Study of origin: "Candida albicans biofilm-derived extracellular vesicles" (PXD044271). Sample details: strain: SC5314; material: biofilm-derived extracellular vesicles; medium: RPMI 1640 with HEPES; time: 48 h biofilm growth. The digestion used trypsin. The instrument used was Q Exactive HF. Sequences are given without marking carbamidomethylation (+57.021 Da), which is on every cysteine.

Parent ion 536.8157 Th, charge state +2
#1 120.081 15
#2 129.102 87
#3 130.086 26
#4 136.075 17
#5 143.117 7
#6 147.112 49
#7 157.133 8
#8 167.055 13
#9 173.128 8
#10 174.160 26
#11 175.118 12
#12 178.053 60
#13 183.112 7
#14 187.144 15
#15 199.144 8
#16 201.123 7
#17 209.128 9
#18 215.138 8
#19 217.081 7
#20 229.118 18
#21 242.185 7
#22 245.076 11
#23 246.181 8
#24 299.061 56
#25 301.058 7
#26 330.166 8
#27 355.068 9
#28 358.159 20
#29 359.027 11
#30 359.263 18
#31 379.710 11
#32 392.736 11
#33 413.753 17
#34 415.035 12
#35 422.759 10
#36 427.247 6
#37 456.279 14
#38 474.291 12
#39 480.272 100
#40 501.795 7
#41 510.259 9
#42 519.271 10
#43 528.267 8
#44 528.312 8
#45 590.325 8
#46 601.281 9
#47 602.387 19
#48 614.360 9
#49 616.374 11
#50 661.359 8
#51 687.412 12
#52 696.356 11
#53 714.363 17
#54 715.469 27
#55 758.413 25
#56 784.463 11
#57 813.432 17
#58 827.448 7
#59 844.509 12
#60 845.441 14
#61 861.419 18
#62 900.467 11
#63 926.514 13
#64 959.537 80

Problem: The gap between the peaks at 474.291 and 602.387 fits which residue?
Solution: The residue matching the gap of 128.096 is lysine (K), residue mass 128.095.

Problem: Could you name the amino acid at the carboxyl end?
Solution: K = lysine.

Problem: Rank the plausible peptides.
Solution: IN(+0.98)EIKDLVK
Certainty: high, 99%

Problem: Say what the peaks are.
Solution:
ion	m/z
y1-H2O	129.102
y1-NH3	130.086
y1	147.112
a2	201.123
internal N(+0.98)E-CO	217.081
b2	229.118
internal IK	242.185
internal N(+0.98)E	245.076
y2	246.181
a3	330.166
b3	358.159
y3	359.263
y7-H2O^2+	413.753
y7^2+	422.759
y4-H2O	456.279
y4	474.291
y8^2+	480.272
y5	602.387
b6-H2O	696.356
b6	714.363
y6	715.469
b7	827.448
y7	844.509
b8	926.514
y8	959.537

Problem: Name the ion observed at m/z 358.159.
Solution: Identity of m/z 358.159: b3 - the first 3 residues (INE), charge 1+.